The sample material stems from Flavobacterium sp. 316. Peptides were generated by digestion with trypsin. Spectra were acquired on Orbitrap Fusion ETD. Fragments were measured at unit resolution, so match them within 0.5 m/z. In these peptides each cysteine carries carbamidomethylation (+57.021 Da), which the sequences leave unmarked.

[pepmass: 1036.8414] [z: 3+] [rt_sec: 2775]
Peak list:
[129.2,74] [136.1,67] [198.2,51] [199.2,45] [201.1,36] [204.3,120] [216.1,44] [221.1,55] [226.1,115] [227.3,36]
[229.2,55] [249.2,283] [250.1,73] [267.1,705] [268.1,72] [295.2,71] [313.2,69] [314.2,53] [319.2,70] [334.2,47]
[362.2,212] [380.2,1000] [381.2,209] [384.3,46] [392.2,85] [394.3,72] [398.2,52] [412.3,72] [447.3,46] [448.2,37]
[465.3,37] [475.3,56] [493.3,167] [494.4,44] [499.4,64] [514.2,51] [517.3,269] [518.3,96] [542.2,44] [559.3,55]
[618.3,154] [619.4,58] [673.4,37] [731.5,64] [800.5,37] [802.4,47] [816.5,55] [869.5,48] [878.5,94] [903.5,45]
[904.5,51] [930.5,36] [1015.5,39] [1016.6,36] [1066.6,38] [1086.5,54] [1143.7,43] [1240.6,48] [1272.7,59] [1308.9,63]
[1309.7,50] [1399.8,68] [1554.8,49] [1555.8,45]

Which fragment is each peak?
380.2 -> b3, 267.1 -> b2, 249.2 -> b2-H2O, 517.3 -> y5, 362.2 -> b3-H2O, 381.2 -> b3 M+1, 493.3 -> b4, 618.3 -> y6, 204.3 -> y2, 518.3 -> y5 M+1, 878.5 -> y8, 129.2 -> y1-H2O, 319.2 -> y3, 731.5 -> y7, 1308.9 -> y24^2, 1272.7 -> y12, 619.4 -> y6 M+1, 475.3 -> b4-H2O, 1086.5 -> y10, 904.5 -> b8, 869.5 -> b15^2, 494.4 -> b4 M+1, 1015.5 -> y9, 800.5 -> y15^2

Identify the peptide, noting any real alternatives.
EHIIPQSVFNEQSPMVADAHFITPTDGK - very high, 99%

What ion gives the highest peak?
The peak at m/z 380.2 is b3: the first 3 residues (EHI), charge 1+.

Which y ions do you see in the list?
y2, y3, y5, y6, y7, y8, y9, y10, y12, y15 and y24.

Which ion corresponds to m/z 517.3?
The m/z 517.3 peak is y5, meaning the last 5 residues (PTDGK), charge 1+.

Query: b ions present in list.
b2, b3, b4, b8 and b15.